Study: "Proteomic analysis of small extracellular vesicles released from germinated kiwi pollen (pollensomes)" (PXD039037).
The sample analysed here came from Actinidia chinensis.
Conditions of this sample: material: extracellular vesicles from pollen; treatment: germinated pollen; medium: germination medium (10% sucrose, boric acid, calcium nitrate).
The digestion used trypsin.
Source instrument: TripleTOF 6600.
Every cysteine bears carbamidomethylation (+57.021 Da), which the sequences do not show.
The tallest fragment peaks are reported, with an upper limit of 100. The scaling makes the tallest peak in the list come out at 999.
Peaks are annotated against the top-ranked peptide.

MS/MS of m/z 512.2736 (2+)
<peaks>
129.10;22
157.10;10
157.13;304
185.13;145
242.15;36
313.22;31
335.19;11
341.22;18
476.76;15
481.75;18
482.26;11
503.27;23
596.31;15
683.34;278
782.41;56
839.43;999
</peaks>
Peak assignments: y3 335.19, y4 482.26, y5 596.31, y6 683.34, y7 782.41, y8 839.43, y9^2 476.76, b2 185.13, b3 242.15, b4 341.22, y1-H2O 129.10, a2 157.13, a4 313.22, precursor-H2O^2 503.27
What it could be:
  AIGVSNFSTK, 0.90
Error: -6.8 ppm
Bond coverage: 7 of 9
Measured neutral mass: 1022.533 Da